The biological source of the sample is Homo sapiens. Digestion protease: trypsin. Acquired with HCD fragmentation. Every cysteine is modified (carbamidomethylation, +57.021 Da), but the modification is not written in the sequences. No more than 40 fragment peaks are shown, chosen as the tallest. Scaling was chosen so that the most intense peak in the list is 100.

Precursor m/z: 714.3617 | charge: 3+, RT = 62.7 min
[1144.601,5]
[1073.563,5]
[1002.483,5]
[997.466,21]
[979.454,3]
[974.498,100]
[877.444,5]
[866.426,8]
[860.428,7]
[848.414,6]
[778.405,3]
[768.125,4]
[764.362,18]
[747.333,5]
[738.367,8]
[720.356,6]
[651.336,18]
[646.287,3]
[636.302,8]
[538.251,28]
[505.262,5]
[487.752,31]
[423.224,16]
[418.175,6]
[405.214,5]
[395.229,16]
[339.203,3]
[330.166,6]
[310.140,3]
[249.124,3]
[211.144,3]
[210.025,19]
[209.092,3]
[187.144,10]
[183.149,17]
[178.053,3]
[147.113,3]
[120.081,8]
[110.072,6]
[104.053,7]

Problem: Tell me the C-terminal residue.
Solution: Lysine, written K.

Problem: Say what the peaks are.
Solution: y1 = 147.113, y4 = 505.262, y5 = 636.302, y6 = 764.362, y7 = 877.444, y8 = 974.498, y8++ = 487.752, y9 = 1073.563, y10 = 1144.601, b2 = 209.092, b3 = 310.140, b4 = 423.224, b5 = 538.251, b6 = 651.336, b7 = 738.367, b8 = 866.426, b9 = 997.466, y6-NH3 = 747.333, b4-H2O = 405.214, b7-H2O = 720.356, b8-H2O = 848.414, b9-H2O = 979.454, a4 = 395.229, int. PI-CO = 183.149, int. PI = 211.144, int. TID = 330.166, int. PIQ = 339.203, int. SQMA = 418.175, imm. M = 104.053

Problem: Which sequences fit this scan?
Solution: [Gln->pyro-Glu]-QPTIDLSQMAVPIQMTQEK [0.99]

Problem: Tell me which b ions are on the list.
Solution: b2, b3, b4, b5, b6, b7, b8 and b9.

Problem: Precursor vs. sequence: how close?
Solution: The m/z calculates to 714.3588, so the error is +4.1 ppm.